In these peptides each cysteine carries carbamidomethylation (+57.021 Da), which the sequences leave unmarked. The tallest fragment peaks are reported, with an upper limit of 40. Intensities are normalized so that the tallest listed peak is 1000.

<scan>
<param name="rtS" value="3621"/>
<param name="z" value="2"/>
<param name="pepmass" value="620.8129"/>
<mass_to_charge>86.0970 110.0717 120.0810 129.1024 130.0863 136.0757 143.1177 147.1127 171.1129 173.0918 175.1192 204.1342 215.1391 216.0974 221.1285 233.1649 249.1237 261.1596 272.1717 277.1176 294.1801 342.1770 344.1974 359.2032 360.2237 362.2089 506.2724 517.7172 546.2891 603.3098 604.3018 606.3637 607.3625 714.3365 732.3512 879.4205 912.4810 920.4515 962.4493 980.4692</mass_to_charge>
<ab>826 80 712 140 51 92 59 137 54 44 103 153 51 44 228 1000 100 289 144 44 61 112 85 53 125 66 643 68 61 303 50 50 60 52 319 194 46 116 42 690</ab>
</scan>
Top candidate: FITFEGGEGVGK (99%)
PTMs: none | Calculated mass: 1239.6136 Da | Mass error: -1.9 ppm | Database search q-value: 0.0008 | Neutral mass: 1239.611 Da | Residues whose order the peaks leave open: F1-I2, G7-E8, G9-V10
Peak assignments: 86.0970 (imm L/I), 120.0810 (imm F), 129.1024 (y1-H2O), 130.0863 (y1-NH3), 147.1127 (y1), 204.1342 (y2), 215.1391 (internal-IT), 221.1285 (internal-TF-CO), 233.1649 (a2), 249.1237 (internal-TF), 261.1596 (b2), 277.1176 (internal-FE), 344.1974 (b3-H2O), 360.2237 (y4), 362.2089 (b3), 546.2891 (y6), 603.3098 (y7), 714.3365 (y8-H2O), 732.3512 (y8), 879.4205 (y9), 962.4493 (y10-H2O), 980.4692 (y10)

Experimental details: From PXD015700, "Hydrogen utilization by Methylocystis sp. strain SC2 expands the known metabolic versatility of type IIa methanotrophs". Sample from Methylocystis hydrogenophila. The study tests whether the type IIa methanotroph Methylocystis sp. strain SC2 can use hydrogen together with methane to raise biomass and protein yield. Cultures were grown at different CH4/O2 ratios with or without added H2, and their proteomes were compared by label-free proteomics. The peptides come from proteins digested with trypsin. MS instrument: Q Exactive.